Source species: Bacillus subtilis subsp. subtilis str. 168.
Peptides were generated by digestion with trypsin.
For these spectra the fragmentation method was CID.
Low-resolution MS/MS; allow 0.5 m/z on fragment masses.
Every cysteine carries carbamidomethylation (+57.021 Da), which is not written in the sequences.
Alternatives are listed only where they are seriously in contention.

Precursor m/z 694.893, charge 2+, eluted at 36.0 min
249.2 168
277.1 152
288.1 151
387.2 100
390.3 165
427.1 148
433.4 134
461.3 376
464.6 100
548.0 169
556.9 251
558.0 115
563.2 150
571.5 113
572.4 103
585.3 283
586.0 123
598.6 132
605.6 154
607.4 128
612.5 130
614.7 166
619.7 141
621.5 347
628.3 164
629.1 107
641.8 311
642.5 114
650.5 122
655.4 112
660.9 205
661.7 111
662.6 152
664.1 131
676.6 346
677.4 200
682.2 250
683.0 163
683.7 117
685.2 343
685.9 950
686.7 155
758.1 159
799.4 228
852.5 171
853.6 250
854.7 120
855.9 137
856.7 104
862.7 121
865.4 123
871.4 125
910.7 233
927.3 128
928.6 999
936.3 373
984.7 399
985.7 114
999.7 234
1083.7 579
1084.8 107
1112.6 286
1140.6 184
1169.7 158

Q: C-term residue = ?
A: Glutamate (E)

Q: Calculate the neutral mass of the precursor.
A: In daltons, 1387.771, from (m/z − 1.00728) × 2.

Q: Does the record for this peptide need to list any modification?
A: No, none.

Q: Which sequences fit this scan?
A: YILAPKGIQVGTE
Certainty: near certain
Also possible: nothing close

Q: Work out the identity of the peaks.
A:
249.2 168 y2 or a2
277.1 152 b2
288.1 151 ?
387.2 100 ?
390.3 165 b3
427.1 148 ?
433.4 134 a4
461.3 376 b4
464.6 100 ?
548.0 169 ?
556.9 251 y11^2
558.0 115 ?
563.2 150 ?
571.5 113 ?
572.4 103 ?
585.3 283 ?
586.0 123 ?
598.6 132 ?
605.6 154 ?
607.4 128 ?
612.5 130 ?
614.7 166 ?
619.7 141 ?
621.5 347 b12^2
628.3 164 ?
629.1 107 ?
641.8 311 ?
642.5 114 ?
650.5 122 ?
655.4 112 ?
660.9 205 ?
661.7 111 ?
662.6 152 ?
664.1 131 ?
676.6 346 ?
677.4 200 ?
682.2 250 ?
683.0 163 ?
683.7 117 ?
685.2 343 ?
685.9 950 p-18^2
686.7 155 ?
758.1 159 ?
799.4 228 ?
852.5 171 ?
853.6 250 ?
854.7 120 ?
855.9 137 ?
856.7 104 ?
862.7 121 ?
865.4 123 ?
871.4 125 ?
910.7 233 ?
927.3 128 ?
928.6 999 y9
936.3 373 ?
984.7 399 b9
985.7 114 b9 isotope
999.7 234 y10
1083.7 579 b10
1084.8 107 b10 isotope
1112.6 286 y11
1140.6 184 b11
1169.7 158 ?

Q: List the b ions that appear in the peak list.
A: b2, b3, b4, b9, b10, b11 and b12.

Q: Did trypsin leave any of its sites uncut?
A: Cleavage was missed after K6, for a total of 1.